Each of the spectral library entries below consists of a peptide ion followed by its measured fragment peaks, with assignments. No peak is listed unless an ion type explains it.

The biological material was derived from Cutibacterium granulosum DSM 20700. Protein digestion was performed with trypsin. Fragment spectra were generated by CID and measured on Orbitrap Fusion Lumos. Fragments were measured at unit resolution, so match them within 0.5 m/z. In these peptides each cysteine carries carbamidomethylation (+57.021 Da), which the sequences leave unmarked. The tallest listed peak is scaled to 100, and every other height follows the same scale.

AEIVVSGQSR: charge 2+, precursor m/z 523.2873
> 173.03(13) a2
> 201.08(28) b2
> 262.11(20) y2
> 314.21(38) b3
> 413.21(83) b4
> 414.19(13) b4 13C
> 423.39(12) y8²⁺
> 447.26(90) y4
> 448.27(14) y4 13C
> 512.30(77) b5
> 513.22(15) b5 13C
> 514.50(53) parent-H2O²⁺
> 534.26(100) y5
> 535.33(19) y5 13C
> 599.34(74) b6
> 600.32(18) b6 13C
> 633.30(95) y6
> 634.37(48) y6 13C
> 732.40(64) y7
> 733.42(21) y7 13C
> 784.52(13) b8
> 845.54(39) y8
> 846.52(20) y8 13C
Estimated probability: 0.99

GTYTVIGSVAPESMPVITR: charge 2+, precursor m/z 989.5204
> 504.27(6) b5-H2O
> 585.44(24) y5
> 617.35(5) b6-H2O
> 635.40(4) b6
> 716.55(5) y6
> 779.43(4) b8
> 803.56(6) y7
> 860.51(29) b9-H2O
> 861.44(10) b9-H2O 13C
> 878.54(12) b9
> 879.56(3) b9 13C
> 931.59(38) b10-H2O
> 932.62(6) y8
> 949.51(21) b10
> 950.54(6) b10 13C
> 1029.63(90) y9
> 1030.68(29) y9 13C
> 1100.72(100) y10
> 1101.75(22) y10 13C
> 1199.76(9) y11
> 1200.72(3) y11 13C
> 1343.83(20) y13
> 1344.82(7) y13 13C
> 1375.70(5) b14-H2O
> 1393.68(7) b14
> 1456.96(9) y14
Estimated probability: 0.99